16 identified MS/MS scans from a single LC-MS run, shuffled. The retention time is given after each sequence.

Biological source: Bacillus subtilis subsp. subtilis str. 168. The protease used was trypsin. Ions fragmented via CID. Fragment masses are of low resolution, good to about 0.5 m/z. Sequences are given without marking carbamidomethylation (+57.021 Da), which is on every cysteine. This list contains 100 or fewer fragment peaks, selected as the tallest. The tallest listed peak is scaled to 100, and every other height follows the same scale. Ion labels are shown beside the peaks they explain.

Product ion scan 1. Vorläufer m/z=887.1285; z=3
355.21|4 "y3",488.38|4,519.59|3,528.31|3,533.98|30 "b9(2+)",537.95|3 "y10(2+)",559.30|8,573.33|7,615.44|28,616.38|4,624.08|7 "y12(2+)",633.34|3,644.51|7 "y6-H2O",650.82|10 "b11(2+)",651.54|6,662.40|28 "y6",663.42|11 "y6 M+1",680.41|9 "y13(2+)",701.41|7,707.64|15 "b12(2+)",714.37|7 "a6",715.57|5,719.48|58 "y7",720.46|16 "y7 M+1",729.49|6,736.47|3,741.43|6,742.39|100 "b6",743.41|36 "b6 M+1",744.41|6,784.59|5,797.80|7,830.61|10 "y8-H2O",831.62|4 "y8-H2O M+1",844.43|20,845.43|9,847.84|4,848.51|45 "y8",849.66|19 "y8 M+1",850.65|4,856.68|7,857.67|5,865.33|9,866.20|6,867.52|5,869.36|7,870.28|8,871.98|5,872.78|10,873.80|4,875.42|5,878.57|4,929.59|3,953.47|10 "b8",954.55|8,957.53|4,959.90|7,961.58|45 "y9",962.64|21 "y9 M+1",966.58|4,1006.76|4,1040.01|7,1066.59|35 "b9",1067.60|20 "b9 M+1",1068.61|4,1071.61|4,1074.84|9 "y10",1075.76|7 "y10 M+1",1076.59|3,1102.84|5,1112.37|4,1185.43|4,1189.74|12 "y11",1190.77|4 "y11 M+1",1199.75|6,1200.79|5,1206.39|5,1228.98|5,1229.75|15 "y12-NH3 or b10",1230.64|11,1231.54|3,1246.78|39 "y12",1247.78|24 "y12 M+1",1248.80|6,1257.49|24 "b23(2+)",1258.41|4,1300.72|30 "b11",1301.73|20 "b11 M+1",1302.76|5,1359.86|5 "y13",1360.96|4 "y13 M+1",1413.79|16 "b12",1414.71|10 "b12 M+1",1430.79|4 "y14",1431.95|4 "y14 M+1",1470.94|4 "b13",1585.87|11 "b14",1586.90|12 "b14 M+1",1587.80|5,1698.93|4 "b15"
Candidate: [-17.0265]-QCRTNVPNIYAIGDIIEGPPLAHK, probability 99%
RT (min): 122.6

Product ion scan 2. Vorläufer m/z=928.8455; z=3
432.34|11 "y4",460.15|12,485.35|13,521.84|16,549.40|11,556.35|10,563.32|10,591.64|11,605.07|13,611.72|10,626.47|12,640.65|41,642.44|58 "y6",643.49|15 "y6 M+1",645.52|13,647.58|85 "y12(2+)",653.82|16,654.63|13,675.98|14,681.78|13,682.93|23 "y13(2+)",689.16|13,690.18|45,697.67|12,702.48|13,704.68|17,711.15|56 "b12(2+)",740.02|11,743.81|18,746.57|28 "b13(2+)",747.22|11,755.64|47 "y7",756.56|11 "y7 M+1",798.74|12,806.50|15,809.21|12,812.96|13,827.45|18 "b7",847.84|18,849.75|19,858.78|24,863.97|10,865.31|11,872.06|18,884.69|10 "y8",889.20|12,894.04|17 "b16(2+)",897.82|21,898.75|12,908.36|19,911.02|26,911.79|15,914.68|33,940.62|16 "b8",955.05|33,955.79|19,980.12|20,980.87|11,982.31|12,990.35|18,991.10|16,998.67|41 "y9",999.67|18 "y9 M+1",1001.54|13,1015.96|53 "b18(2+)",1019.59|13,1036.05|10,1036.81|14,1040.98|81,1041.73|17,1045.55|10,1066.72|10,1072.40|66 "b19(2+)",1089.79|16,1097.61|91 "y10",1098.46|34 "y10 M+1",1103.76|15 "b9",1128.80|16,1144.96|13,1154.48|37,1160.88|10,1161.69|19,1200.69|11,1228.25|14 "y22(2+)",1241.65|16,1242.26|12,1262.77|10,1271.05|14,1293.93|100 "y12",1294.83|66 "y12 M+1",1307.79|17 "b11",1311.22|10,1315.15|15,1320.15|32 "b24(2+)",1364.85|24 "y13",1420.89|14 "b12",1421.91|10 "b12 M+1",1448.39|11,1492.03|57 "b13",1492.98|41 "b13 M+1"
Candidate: EEAERLVIYGFLAPVVNELPIEGVK, probability 99%
RT (min): 150.0

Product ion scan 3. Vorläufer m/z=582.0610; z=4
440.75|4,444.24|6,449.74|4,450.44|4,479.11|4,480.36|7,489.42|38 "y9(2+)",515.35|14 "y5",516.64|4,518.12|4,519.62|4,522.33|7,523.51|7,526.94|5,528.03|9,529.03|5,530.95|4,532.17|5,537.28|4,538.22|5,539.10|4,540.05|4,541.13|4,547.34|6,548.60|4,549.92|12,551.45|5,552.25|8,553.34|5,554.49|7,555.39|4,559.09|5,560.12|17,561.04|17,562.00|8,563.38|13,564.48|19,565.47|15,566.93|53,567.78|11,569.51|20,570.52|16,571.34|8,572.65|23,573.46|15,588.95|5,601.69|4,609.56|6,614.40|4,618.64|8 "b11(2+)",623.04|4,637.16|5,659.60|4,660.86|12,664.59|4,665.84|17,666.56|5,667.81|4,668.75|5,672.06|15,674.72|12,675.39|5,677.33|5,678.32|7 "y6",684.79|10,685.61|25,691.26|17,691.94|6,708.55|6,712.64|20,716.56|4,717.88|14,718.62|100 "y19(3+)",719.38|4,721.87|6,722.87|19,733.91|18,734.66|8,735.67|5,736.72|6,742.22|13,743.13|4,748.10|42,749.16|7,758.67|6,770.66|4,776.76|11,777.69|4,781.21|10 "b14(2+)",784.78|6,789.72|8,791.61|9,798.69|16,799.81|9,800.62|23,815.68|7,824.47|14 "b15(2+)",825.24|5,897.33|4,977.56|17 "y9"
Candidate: TAVSFFRTTHSIPDSYGIVVK, probability 95%
RT (min): 88.3

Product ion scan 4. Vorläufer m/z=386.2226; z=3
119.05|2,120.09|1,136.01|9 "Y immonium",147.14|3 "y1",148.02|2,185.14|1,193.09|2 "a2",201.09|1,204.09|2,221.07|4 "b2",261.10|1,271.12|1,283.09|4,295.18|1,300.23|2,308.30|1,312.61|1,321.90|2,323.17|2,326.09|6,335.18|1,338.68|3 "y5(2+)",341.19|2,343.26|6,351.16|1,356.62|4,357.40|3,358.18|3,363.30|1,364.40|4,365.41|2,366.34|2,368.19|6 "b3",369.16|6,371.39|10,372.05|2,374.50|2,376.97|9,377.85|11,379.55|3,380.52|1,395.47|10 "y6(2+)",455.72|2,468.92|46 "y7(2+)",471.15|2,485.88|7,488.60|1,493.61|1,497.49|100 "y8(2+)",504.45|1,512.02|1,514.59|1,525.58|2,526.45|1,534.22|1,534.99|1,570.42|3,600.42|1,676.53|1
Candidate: YGFIIRYPK, probability 99%
RT (min): 67.1

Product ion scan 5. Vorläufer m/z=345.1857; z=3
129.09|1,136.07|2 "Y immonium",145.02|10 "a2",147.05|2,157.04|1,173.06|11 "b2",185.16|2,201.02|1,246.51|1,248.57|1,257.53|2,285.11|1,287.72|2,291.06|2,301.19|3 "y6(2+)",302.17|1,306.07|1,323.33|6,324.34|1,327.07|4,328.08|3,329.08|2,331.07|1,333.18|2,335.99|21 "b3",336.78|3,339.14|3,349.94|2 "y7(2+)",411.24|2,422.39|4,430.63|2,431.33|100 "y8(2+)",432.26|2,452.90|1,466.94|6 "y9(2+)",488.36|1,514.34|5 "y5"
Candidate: TAYPSPGRGK, probability 99%
RT (min): 12.5

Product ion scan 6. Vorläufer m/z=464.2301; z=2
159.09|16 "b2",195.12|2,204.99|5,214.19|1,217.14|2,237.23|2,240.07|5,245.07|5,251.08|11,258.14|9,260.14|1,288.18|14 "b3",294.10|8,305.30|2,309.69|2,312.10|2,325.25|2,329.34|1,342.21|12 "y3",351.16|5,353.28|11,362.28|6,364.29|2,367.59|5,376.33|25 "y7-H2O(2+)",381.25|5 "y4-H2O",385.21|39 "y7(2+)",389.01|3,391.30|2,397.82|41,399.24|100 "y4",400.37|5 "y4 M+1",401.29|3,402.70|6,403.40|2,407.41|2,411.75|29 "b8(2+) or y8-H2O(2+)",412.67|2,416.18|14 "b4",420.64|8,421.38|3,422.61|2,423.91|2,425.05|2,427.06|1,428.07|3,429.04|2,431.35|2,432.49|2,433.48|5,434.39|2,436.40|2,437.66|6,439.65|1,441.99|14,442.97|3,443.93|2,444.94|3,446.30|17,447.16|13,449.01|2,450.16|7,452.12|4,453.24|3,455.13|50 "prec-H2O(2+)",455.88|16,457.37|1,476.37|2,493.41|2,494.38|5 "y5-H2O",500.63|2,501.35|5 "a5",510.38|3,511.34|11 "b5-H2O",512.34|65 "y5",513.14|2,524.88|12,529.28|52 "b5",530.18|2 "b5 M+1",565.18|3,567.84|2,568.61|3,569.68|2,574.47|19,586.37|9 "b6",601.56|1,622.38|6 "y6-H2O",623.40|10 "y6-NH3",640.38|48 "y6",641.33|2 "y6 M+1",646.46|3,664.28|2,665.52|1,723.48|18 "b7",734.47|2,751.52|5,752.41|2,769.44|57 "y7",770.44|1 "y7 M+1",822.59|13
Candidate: SAEQLGHVS, probability 99%
RT (min): 20.6

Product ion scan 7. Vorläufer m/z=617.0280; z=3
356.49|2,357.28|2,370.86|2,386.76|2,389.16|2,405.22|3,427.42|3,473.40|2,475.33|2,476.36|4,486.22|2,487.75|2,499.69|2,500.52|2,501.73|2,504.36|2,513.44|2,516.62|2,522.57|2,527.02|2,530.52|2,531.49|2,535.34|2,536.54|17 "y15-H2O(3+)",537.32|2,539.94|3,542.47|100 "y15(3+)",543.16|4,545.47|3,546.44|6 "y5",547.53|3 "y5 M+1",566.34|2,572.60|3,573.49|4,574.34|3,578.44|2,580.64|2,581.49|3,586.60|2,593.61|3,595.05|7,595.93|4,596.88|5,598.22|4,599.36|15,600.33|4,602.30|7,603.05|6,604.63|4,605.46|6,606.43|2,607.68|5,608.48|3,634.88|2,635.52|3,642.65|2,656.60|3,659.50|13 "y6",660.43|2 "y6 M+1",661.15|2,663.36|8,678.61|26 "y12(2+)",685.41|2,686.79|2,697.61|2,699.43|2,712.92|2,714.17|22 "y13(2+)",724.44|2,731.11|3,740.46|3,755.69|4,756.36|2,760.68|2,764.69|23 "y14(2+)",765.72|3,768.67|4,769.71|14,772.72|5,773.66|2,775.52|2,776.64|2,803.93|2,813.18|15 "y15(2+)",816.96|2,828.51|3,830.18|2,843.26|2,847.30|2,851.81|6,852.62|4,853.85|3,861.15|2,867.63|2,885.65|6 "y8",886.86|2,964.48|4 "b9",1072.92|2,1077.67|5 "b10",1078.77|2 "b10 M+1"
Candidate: [-17.0265]-QLPTASHFVLILARTAK, probability 99%
RT (min): 117.0

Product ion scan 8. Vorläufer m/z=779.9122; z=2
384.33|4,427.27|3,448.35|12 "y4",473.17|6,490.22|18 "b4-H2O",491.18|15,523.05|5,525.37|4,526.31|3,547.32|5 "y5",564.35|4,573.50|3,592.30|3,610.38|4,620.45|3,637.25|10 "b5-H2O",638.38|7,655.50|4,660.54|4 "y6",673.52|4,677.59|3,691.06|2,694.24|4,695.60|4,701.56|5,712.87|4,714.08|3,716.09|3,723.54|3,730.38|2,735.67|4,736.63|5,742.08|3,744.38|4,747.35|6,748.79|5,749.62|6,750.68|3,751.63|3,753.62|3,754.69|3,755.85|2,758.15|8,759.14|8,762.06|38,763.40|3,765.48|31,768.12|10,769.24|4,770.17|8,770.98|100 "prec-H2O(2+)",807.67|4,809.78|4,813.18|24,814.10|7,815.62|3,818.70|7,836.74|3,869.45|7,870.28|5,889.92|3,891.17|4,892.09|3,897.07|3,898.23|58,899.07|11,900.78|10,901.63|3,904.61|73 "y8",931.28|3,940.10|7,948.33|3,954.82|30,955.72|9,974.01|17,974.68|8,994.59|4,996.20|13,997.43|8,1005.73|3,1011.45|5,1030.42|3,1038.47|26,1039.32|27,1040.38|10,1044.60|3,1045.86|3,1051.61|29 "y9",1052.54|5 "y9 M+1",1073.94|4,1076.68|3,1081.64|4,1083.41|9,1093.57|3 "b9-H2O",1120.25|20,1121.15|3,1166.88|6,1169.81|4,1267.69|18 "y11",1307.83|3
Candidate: QYTDFPFLVTLSK, probability 99%
RT (min): 132.5

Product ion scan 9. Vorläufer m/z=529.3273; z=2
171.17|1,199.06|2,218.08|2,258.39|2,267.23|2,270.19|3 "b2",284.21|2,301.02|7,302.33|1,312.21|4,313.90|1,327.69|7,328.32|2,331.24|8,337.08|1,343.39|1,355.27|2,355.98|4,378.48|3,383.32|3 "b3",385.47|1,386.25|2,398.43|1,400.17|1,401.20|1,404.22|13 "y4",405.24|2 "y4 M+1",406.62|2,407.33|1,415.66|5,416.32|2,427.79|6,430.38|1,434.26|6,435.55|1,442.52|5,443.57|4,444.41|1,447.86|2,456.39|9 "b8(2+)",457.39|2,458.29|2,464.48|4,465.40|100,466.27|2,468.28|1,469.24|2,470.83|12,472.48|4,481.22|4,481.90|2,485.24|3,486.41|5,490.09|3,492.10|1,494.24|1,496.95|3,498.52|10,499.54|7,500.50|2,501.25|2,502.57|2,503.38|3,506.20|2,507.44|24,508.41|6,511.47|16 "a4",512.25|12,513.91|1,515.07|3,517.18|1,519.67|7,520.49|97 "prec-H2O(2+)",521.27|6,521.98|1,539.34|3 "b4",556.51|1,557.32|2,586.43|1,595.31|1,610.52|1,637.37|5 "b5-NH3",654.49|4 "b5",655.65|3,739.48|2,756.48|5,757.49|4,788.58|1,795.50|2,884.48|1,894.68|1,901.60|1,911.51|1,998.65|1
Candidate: RLLRDTGVK, probability 99%
RT (min): 13.5

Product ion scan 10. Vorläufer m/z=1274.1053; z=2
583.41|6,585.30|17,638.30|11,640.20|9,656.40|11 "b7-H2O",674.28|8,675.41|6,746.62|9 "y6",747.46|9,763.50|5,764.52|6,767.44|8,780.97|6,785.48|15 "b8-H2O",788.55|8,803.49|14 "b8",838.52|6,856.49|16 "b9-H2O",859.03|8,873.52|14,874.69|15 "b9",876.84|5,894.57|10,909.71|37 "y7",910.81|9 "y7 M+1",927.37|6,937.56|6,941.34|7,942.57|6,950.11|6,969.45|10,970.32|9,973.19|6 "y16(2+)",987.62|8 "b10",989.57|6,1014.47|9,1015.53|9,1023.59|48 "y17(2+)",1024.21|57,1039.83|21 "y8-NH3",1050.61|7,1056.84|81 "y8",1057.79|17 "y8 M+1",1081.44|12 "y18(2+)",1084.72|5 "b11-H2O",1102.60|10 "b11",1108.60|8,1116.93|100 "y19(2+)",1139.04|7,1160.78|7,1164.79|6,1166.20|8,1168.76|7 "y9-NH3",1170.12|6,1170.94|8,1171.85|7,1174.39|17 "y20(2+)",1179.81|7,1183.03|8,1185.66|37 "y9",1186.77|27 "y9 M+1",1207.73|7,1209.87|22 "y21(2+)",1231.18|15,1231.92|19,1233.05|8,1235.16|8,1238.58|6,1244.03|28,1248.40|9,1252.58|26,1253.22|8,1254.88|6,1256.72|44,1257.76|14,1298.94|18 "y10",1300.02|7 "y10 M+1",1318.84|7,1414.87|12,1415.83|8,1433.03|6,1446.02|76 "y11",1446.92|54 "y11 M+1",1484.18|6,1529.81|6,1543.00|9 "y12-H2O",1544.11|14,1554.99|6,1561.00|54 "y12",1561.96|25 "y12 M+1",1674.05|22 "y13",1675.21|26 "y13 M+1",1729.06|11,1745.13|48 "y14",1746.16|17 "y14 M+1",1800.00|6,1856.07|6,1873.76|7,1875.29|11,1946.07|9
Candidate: EADADTAEAIDFLEFYARQMLK, probability 99%
RT (min): 151.3

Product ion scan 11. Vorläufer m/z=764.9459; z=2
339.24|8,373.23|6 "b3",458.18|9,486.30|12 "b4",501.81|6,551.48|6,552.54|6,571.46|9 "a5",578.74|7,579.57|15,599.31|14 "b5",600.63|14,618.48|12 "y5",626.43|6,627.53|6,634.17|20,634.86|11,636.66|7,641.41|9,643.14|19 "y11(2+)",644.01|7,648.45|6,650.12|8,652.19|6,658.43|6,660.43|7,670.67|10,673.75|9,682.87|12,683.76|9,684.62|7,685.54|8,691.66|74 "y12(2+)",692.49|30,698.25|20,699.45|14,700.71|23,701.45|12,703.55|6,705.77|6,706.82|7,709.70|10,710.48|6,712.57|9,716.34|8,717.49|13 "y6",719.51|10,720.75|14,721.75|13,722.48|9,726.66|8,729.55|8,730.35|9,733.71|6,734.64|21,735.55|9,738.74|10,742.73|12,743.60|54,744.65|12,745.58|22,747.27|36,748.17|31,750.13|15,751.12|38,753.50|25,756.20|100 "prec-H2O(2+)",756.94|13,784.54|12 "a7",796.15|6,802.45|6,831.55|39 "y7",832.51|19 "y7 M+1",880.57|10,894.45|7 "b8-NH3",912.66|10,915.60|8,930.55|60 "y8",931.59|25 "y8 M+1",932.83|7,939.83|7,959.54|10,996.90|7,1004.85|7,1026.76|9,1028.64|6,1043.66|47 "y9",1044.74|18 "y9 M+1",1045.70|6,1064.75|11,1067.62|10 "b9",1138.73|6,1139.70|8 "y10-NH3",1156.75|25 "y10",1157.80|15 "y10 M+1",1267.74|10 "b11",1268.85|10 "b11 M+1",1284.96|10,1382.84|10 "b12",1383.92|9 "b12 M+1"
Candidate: FPQLLVNVRVTDK, probability 99%
RT (min): 90.7

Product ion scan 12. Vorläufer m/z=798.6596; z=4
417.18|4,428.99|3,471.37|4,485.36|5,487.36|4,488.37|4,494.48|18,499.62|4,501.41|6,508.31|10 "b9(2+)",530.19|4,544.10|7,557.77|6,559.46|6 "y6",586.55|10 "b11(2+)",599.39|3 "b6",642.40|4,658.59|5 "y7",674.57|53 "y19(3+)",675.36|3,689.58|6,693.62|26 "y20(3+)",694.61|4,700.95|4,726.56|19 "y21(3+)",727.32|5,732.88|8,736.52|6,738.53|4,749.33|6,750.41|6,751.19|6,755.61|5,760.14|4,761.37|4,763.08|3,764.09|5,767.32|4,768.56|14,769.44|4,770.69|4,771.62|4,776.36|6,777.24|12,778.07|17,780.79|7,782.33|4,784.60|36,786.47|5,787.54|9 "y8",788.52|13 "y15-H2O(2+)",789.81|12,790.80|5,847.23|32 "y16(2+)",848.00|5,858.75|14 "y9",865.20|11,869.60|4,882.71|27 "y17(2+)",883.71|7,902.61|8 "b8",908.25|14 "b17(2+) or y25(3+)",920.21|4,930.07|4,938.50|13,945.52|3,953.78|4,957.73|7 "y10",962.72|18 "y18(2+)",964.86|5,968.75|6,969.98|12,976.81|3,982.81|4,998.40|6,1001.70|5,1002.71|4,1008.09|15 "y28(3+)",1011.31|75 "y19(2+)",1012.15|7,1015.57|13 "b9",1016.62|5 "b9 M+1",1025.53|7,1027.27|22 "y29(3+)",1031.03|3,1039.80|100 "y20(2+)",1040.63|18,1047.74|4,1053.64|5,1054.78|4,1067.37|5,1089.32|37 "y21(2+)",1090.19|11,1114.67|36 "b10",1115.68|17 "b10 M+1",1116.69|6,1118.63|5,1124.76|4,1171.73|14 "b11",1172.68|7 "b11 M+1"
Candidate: IGDGQQRFIVGPCAVESYEQVAEVAAAAKK, probability 99%
RT (min): 108.4

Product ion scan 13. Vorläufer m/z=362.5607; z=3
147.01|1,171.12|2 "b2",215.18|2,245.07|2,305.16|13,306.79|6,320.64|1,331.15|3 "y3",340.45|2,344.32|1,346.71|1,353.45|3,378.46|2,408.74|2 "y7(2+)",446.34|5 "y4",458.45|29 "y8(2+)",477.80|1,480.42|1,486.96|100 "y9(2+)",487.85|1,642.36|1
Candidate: LGVRTLDIAK, probability 99%
RT (min): 51.0

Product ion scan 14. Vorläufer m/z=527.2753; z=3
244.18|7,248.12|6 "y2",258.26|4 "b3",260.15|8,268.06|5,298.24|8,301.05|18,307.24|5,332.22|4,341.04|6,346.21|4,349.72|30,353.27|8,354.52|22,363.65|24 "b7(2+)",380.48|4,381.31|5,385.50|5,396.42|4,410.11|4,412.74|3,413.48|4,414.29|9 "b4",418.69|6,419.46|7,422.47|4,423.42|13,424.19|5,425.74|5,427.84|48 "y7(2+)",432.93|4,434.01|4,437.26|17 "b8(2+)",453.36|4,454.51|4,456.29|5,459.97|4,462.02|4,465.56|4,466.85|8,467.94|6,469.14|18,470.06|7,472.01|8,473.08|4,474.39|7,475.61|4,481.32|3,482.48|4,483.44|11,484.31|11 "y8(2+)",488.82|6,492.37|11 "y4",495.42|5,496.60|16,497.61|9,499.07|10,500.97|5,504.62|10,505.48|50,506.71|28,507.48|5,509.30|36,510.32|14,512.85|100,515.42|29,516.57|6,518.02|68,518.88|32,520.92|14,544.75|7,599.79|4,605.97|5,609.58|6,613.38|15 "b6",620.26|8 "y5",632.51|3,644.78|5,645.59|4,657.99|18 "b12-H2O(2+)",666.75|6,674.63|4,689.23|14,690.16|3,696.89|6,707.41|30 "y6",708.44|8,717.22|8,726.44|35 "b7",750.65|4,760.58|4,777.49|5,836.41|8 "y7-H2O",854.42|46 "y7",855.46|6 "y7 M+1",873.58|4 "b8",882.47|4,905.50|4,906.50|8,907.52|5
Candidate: GTVRQAIFSQEDTK, probability 99%
RT (min): 38.4

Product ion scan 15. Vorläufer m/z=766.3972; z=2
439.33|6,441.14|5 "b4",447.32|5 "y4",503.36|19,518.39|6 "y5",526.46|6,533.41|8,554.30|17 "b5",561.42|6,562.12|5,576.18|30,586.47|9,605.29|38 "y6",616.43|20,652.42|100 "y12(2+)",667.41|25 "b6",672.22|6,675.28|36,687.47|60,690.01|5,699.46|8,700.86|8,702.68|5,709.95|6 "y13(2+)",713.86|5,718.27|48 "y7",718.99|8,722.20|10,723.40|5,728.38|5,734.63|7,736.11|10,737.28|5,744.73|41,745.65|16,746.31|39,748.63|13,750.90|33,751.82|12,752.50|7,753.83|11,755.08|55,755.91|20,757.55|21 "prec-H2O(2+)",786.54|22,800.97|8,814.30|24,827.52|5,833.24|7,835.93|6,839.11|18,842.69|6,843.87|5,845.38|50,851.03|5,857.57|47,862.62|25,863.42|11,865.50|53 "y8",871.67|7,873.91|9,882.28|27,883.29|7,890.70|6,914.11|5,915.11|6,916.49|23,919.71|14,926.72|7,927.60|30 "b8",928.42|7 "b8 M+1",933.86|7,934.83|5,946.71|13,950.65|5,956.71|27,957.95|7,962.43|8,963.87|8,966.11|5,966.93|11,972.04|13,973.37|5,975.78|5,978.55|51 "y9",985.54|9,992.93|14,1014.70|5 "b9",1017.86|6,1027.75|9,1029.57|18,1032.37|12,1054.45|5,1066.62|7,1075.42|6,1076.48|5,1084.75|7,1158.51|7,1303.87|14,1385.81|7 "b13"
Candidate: IDPDILFISANEGK, probability 90%; GM[+15.9949]EQAVNVAIENLK, probability 5%
More than one sequence is compatible with the scan.
RT (min): 118.2

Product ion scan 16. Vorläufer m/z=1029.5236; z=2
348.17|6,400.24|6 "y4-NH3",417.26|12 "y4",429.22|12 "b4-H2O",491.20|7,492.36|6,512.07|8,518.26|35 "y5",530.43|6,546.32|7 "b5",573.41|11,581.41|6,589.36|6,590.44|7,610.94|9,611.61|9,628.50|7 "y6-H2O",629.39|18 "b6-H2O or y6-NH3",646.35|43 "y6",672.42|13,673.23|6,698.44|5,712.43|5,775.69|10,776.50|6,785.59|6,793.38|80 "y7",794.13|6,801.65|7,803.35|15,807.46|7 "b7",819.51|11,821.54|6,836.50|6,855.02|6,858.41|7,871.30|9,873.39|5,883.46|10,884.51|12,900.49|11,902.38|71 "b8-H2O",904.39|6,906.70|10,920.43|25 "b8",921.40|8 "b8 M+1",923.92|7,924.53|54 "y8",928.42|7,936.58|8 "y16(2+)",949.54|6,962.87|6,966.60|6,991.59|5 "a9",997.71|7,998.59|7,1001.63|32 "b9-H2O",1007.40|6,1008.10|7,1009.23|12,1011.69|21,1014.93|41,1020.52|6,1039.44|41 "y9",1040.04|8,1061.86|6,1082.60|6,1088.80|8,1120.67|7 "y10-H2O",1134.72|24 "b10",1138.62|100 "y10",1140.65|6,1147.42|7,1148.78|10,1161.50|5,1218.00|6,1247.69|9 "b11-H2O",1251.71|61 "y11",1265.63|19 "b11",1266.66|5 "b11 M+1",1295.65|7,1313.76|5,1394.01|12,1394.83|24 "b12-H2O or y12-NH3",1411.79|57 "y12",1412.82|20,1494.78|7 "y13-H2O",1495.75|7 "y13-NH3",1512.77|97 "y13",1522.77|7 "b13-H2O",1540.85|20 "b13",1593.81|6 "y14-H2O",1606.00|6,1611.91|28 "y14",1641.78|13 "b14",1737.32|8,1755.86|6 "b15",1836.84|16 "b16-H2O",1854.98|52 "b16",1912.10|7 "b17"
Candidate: VSLFVTCLVDMFQTNVGK, probability 99%
RT (min): 149.9